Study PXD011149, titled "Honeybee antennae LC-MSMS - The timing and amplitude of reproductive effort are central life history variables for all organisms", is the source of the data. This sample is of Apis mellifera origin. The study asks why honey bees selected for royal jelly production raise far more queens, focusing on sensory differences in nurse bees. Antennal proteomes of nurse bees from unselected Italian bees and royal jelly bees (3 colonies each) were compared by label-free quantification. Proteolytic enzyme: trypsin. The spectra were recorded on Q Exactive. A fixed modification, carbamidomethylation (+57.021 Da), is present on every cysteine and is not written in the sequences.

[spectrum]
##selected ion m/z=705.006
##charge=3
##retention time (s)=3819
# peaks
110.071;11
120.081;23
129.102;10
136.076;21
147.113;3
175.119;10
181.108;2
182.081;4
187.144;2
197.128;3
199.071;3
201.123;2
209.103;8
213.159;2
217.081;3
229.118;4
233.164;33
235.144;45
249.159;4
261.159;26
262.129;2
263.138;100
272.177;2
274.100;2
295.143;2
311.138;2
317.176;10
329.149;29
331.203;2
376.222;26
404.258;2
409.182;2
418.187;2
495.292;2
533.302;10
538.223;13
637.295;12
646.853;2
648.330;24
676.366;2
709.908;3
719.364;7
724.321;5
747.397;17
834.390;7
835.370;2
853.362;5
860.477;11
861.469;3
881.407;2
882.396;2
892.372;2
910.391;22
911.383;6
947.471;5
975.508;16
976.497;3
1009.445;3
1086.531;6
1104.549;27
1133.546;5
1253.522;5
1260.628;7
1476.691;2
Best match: HAAEEVSEGVEDLVDETKR
Estimated confidence: 99%
Also possible: none in contention
Elemental formula: C87H141N25O36 | Calculated monoisotopic mass: 2111.9971 Da | Intensity explained: 36% | Cleavages seen: 15 of 18 | Source protein: Microtubule-associated protein futsch isoform X1 (LOC409051, A0A7M7L2Y3) | Protein positions: 3663-3681 | Neutral mass: 2111.996 Da
Fragment assignments: imm H = 110.071, y_1 = 175.119, a_2 = 181.108, b_2 = 209.103, b_3-H2O = 262.129, int SEG = 274.100, y_3 = 404.258, b_4 = 409.182, b_8-H2O^2 = 418.187, y_4 = 533.302, b_5 = 538.223, b_6 = 637.295, y_5 = 648.330, b_7 = 724.321, y_6 = 747.397, b_8-H2O = 835.370, b_8 = 853.362, y_7 = 860.477, a_9 = 882.396, b_9-H2O = 892.372, b_9 = 910.391, y_8 = 975.508, b_10 = 1009.445, y_9-H2O = 1086.531, y_9 = 1104.549, b_12 = 1253.522, y_11 = 1260.628, y_13 = 1476.691